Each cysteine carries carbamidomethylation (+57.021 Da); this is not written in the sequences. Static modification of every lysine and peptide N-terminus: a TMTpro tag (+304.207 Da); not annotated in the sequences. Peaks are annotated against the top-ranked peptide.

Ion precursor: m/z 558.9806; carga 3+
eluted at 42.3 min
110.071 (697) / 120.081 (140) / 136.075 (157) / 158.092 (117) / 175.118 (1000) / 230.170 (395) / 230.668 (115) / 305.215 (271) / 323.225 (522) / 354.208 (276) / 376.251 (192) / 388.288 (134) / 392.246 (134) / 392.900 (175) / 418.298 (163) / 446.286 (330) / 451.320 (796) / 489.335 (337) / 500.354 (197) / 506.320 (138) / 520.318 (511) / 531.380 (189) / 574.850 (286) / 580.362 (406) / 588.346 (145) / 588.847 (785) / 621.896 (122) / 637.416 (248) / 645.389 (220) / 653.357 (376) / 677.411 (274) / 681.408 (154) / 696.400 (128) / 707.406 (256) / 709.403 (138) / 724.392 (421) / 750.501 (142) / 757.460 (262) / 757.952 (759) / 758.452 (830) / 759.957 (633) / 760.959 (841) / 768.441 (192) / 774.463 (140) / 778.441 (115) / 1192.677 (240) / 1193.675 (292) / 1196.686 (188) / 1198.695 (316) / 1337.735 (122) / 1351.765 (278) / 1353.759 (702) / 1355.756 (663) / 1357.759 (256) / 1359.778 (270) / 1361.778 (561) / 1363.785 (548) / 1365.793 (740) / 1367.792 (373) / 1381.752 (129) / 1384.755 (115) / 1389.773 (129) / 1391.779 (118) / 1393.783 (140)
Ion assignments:
305.215	cleaved tag
376.251	b1
451.320	y1
489.335	b2
580.362	y2
681.408	y3
707.406	b4
768.441	y4
778.441	b5
Suggested sequence: ALAM[Oxidation]AESTEK - 90%
Chemical formula: C59[13C]14H125N13[15N]4O24S; Mass error: +2.7 ppm; Bond coverage: 8 of 9; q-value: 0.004; Protein: E3 ubiquitin-protein ligase HUWE1 (HUWE1, Q7Z6Z7); Species: Homo sapiens; Measured neutral mass: 1673.920 Da

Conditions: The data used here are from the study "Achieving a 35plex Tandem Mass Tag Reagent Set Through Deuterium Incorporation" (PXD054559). The sample was sourced from Homo sapiens. Conditions of this sample: material: cells. Digestion of the proteins employed trypsin. The fragments were produced by HCD.